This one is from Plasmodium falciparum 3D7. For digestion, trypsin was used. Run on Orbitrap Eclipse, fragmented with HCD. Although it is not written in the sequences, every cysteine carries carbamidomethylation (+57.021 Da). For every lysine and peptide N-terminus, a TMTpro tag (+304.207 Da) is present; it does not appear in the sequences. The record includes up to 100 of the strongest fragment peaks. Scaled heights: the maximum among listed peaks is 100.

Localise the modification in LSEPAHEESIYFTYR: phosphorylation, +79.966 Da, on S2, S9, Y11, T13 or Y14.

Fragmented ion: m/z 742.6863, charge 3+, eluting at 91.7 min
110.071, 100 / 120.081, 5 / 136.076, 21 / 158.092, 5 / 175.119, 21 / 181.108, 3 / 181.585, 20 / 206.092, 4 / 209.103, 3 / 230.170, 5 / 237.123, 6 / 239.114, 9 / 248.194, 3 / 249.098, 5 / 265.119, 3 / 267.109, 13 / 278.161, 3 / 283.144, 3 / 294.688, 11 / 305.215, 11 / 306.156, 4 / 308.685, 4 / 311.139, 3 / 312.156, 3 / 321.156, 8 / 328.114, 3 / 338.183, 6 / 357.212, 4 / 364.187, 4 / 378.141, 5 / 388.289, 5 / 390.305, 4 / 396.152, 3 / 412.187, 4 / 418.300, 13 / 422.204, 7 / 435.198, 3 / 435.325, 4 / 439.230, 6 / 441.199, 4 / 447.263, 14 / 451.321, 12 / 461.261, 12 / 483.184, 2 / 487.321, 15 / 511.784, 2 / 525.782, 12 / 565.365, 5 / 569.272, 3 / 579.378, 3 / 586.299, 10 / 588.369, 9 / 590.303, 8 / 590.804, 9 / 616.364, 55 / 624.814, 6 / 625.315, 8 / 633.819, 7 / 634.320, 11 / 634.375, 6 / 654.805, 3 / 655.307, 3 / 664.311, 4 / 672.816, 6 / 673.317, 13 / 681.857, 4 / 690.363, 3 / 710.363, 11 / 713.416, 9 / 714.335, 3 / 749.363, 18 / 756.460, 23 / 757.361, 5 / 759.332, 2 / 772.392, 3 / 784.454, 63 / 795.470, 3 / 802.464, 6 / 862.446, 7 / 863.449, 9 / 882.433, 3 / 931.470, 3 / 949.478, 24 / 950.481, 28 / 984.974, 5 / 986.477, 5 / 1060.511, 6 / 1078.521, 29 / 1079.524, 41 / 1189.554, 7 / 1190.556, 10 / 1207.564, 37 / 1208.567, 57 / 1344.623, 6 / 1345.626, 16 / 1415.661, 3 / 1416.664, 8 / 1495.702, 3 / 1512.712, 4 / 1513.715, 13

The site is S2, and the peptide is written LS(ph)EPAHEESIYFTYR. y7 at 949.478, y8 at 1078.521 and y9 at 1207.564 will fit S2 but will not fit S9. Agreement with y7 at 949.478, y8 at 1078.521 and y9 at 1207.564 is found for S2 but not for Y11. A modification at S2 accounts for y7 at 949.478, y8 at 1078.521 and y9 at 1207.564, whereas one at T13 does not.

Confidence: 99%
Peak identities: 110.07 immonium H, 120.08 immonium F, 136.08 immonium Y, 158.09 y1-17, 175.12 y1, 181.11 int(AH-28), 209.10 int(AH), 237.12 int(TY-28), 239.11 int(HE-28), 249.10 int(HE-18), 265.12 int(TY), 267.11 int(HE), 283.14 int(YF-28), 305.22 intact tag, 306.16 int(PAH), 311.14 int(YF), 321.16 y2-17, 338.18 y2, 364.19 int(SIY), 378.14 int(HEE-18), 390.31 a1, 396.15 int(HEE), 412.19 int(YFT), 418.30 b1, 422.20 y3-17, 435.20 int(EPAH), 439.23 y3, 461.26 b6-98^2+, 483.18 int(HEES), 487.32 b2-98, 525.78 b7-98^2+, 569.27 y4-17, 586.30 y4, 590.30 b8-98^2+, 590.80 b8-98^2+ M+1, 616.36 b3-98, 633.82 b9-98^2+, 672.82 y10^2+, 690.36 b10-98^2+, 713.42 b4-98, 714.34 b3, 749.36 y5, 784.45 b5-98, 862.45 y6, 882.43 b5, 931.47 y7-18, 949.48 y7, 950.48 y7 M+1, 1060.51 y8-18, 1078.52 y8, 1189.55 y9-18, 1190.56 y9-18 M+1, 1207.56 y9, 1344.62 y10, 1415.66 y11, 1512.71 y12